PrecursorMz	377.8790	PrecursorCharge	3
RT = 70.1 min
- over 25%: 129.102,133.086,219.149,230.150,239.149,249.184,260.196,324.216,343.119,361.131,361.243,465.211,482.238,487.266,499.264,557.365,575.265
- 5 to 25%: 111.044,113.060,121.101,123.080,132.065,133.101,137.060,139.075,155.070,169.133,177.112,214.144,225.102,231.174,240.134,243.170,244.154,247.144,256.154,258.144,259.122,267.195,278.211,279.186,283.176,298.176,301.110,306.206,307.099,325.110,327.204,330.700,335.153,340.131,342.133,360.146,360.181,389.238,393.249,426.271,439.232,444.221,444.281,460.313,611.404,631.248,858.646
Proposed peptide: KEWMPVTKL, confident
PTMs: none; Chemical formula: C53H86N12O13S; Bonds covered: 6 of 8; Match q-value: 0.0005; Protein: Small ribosomal subunit protein uS5 (RPS2, P15880); Location: 58-66; Taxon: Homo sapiens; Measured neutral mass: 1130.615 Da; Order not fixed by the main ion series: K1-E2, K8-L9
Fragment matches:
ion	m/z
a2	230.15
y5	557.37
y3	361.24
b4	575.27
y2	260.20
b2-H2O	240.13
y5++	279.19
b2	258.14
y4	460.31
y2-NH3	243.17
b3	444.22

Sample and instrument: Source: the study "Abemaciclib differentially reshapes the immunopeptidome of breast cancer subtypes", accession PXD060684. Derived from Homo sapiens. Sample conditions: strain: CAMA-1; material: cell line; health: breast adenocarcinoma (HR+); treatment: abemaciclib. No digest: the peptides were measured without adding a protease. Instrument = LTQ FT.